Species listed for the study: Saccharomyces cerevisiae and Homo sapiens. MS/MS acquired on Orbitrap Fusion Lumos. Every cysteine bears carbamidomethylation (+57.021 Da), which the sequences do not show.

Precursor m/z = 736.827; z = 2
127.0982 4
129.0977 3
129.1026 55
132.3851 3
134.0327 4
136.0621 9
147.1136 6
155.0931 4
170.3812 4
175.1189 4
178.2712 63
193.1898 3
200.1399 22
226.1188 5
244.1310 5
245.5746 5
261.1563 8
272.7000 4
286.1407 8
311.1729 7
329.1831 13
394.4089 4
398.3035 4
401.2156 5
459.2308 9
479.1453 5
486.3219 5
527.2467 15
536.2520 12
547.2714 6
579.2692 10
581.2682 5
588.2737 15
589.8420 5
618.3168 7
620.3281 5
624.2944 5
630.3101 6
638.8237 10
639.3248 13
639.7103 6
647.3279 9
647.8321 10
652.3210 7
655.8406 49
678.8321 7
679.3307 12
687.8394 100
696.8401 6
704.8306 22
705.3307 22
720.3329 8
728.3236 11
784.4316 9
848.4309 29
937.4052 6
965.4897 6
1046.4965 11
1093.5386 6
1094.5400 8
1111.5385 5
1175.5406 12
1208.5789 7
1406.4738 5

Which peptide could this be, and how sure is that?
AKEES[Phospho]PSKAGM[Oxidation]NK
Est. probability: 0.99

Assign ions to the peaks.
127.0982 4 ?
129.0977 3 ?
129.1026 55 y1-18
132.3851 3 ?
134.0327 4 ?
136.0621 9 ?
147.1136 6 y1
155.0931 4 ?
170.3812 4 ?
175.1189 4 ?
178.2712 63 ?
193.1898 3 ?
200.1399 22 b2
226.1188 5 ?
244.1310 5 y2-17
245.5746 5 ?
261.1563 8 y2
272.7000 4 ?
286.1407 8 ?
311.1729 7 b3-18
329.1831 13 b3
394.4089 4 ?
398.3035 4 ?
401.2156 5 y4-64
459.2308 9 y9-98^2
479.1453 5 ?
486.3219 5 ?
527.2467 15 b5-98
536.2520 12 y5
547.2714 6 ?
579.2692 10 ?
581.2682 5 ?
588.2737 15 y11-98^2
589.8420 5 ?
618.3168 7 ?
620.3281 5 ?
624.2944 5 b6-98
630.3101 6 ?
638.8237 10 ?
639.3248 13 ?
639.7103 6 ?
647.3279 9 ?
647.8321 10 ?
652.3210 7 y12-98^2
655.8406 49 ?
678.8321 7 ?
679.3307 12 ?
687.8394 100 precursor-98^2
696.8401 6 ?
704.8306 22 precursor-64^2
705.3307 22 precursor-64^2 M+1
720.3329 8 ?
728.3236 11 ?
784.4316 9 y8-64
848.4309 29 y8
937.4052 6 b8
965.4897 6 ?
1046.4965 11 y10-98
1093.5386 6 ?
1094.5400 8 ?
1111.5385 5 ?
1175.5406 12 y11-98
1208.5789 7 ?
1406.4738 5 ?

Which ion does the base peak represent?
At m/z 687.8394: precursor-98^2, corresponding to the whole peptide after loss of phosphoric acid.

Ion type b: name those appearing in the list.
b2, b3 and b8.

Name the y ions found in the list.
y1, y2, y5 and y8.

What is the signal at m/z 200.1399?
The peak at m/z 200.1399 is b2: the first 2 residues (AK), charge 1+.